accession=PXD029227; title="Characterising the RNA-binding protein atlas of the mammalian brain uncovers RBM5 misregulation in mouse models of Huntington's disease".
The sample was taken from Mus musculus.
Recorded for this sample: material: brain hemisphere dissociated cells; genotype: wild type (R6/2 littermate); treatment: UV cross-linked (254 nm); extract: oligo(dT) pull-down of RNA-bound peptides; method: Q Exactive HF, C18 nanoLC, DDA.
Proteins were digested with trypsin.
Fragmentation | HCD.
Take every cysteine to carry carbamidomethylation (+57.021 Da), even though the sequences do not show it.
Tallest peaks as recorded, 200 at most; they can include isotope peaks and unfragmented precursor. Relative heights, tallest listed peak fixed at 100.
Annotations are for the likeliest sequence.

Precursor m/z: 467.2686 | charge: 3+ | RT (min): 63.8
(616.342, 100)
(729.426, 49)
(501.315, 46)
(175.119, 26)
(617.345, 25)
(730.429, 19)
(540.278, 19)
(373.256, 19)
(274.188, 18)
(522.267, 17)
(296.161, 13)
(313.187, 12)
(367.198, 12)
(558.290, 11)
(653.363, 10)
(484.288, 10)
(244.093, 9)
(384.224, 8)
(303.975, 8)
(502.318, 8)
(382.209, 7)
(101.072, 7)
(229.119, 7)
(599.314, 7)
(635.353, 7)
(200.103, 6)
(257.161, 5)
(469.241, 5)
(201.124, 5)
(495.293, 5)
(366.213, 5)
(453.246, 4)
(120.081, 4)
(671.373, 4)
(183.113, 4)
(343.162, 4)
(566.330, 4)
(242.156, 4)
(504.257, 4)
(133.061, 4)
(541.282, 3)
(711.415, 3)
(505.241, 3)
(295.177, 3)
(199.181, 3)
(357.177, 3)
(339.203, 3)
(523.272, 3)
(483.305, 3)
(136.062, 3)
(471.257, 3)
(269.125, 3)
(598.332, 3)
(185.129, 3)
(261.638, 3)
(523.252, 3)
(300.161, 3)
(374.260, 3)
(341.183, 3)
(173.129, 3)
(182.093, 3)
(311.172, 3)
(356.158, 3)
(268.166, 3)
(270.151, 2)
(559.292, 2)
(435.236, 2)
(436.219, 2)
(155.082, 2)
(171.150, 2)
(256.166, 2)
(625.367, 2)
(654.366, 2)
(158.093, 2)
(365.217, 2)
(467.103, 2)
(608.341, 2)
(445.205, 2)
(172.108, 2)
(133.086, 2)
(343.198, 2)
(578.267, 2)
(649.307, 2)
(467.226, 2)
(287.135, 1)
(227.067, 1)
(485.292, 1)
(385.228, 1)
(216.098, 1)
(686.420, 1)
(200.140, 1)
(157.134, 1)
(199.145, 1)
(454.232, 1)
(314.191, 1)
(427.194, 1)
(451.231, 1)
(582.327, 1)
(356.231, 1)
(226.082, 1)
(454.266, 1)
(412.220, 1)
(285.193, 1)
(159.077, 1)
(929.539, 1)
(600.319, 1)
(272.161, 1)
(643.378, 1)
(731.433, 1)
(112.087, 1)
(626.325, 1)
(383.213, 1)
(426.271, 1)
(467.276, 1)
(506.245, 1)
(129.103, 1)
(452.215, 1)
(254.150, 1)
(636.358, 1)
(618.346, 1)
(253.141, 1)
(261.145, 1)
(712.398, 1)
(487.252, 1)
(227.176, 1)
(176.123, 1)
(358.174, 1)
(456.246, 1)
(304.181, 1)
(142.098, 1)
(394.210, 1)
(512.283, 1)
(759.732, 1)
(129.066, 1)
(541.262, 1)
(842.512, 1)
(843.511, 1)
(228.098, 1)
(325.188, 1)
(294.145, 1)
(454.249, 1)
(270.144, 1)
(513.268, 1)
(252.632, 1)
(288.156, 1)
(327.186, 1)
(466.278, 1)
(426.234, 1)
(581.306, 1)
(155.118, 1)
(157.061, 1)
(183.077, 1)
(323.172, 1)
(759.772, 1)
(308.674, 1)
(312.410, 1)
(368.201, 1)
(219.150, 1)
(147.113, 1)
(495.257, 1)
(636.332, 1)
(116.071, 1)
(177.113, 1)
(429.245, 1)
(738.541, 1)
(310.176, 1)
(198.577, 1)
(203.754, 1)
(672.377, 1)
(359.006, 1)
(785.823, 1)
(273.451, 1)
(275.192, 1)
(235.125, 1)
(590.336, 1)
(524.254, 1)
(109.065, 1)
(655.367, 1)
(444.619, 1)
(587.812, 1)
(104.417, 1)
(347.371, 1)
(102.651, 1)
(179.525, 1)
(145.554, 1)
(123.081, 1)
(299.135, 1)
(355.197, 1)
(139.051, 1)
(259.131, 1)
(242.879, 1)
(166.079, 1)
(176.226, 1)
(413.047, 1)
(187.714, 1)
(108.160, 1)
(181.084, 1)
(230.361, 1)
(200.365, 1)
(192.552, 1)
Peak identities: 101.072 a1+ | 112.087 imm R-NH3 | 157.134 internal AL-CO | 158.093 y1-NH3+ | 159.077 internal AS | 171.150 internal VV-CO | 172.108 a2+ | 173.129 internal SI-CO | 175.119 y1+ | 176.123 y1+ iso1 | 182.093 b2-H2O+ | 183.077 b2-NH3+ | 183.113 internal SI-H2O | 185.129 internal AL | 199.145 internal VV | 199.181 internal IL-CO | 200.103 b2+ | 201.124 internal SI | 216.098 internal DQ-CO | 227.176 internal IL | 229.119 internal LD | 244.093 internal DQ | 254.150 internal LAS-H2O | 256.166 internal ALA | 257.161 y2-NH3+ | 270.144 internal SSI-H2O | 272.161 internal LAS | 274.188 y2+ | 275.192 y2+ iso1 | 285.193 a3+ | 288.156 internal SSI | 295.177 b3-H2O+ | 296.161 b3-NH3+ | 300.161 y5-NH3++ | 308.674 y5++ | 313.187 b3+ | 314.191 b3+ iso1 | 343.162 internal DQV | 343.198 internal ALAS | 356.231 y3-NH3+ | 357.177 internal LDQ | 365.217 y6++ | 366.213 b4-H2O+ | 367.198 b4-NH3+ | 368.201 b4-NH3+ iso1 | 373.256 y3+ | 374.260 y3+ iso1 | 384.224 b4+ | 385.228 b4+ iso1 | 453.246 b5-H2O+ | 454.232 b5-NH3+ | 454.249 b5-H2O+ iso1 | 456.246 internal LDQV | 471.257 b5+ | 483.305 y4-H2O+ | 484.288 y4-NH3+ | 485.292 y4-NH3+ iso1 | 501.315 y4+ | 502.318 y4+ iso1 | 540.278 b6-H2O+ | 541.262 b6-NH3+ | 541.282 b6-H2O+ iso1 | 558.290 b6+ | 559.292 b6+ iso1 | 598.332 y5-H2O+ | 599.314 y5-NH3+ | 600.319 y5-NH3+ iso1 | 616.342 y5+ | 617.345 y5+ iso1 | 618.346 y5+ iso2 | 643.378 a7+ | 653.363 b7-H2O+ | 654.366 b7-H2O+ iso1 | 655.367 b7-H2O+ iso2 | 671.373 b7+ | 672.377 b7+ iso1 | 711.415 y6-H2O+ | 712.398 y6-NH3+ | 729.426 y6+ | 730.429 y6+ iso1 | 731.433 y6+ iso2 | 842.512 y7+ | 843.511 y7+ iso1 | 929.539 y8+
Candidate sequences:
#1 QALASSILDQVVR	high, 99%
Chemical formula: C60H106N18O20
Monoisotopic mass: 1398.7831 Da
Precursor mass error: +0.6 ppm
Backbone bonds with an ion: 11 of 12
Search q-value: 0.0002
From protein: Large ribosomal subunit protein mL65 (Mrps30, Q9D0G0)
Species: Mus musculus